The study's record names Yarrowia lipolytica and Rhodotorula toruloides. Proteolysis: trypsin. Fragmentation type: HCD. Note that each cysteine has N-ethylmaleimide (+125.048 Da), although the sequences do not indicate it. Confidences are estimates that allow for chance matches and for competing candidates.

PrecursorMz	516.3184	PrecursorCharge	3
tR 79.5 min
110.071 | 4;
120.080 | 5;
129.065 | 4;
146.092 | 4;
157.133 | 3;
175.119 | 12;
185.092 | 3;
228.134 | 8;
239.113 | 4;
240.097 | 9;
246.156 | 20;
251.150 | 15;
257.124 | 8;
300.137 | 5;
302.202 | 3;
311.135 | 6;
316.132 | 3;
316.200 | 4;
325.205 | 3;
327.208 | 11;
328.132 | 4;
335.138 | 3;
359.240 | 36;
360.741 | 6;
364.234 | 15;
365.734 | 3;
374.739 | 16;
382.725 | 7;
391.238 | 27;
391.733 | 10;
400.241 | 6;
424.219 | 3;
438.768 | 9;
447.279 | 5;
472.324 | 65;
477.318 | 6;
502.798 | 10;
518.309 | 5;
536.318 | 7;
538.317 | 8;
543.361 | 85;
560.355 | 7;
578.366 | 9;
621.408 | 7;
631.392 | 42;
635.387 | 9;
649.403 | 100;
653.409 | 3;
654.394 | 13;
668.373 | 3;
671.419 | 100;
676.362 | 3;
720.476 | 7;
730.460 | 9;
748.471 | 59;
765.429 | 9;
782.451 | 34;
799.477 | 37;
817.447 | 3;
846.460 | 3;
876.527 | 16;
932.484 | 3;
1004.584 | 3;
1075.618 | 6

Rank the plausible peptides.
* LHLLTAVQQALLAR	near certain

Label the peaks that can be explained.
649.403	b6
671.419	y6
543.361	y5
472.324	y4
748.471	b7
631.392	b6-H2O
799.477	y7
359.240	y3
782.451	y7-NH3
246.156	y2
374.739	b7++
876.527	b8
251.150	b2
364.234	b3
654.394	y6-NH3
175.119	y1
391.733	y7-NH3++
502.798	b9++
438.768	b8++
578.366	b5
730.460	b7-H2O
257.124	internal QQ
538.317	b10++
228.134	internal VQ
560.355	b5-H2O
720.476	a7
621.408	a6
477.318	b4
400.241	y7++
1075.618	b10
316.200	b6-H2O++
110.071	immonium H
365.734	b7-H2O++
325.205	b6++
1004.584	b9

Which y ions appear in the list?
y1, y2, y3, y4, y5, y6 and y7.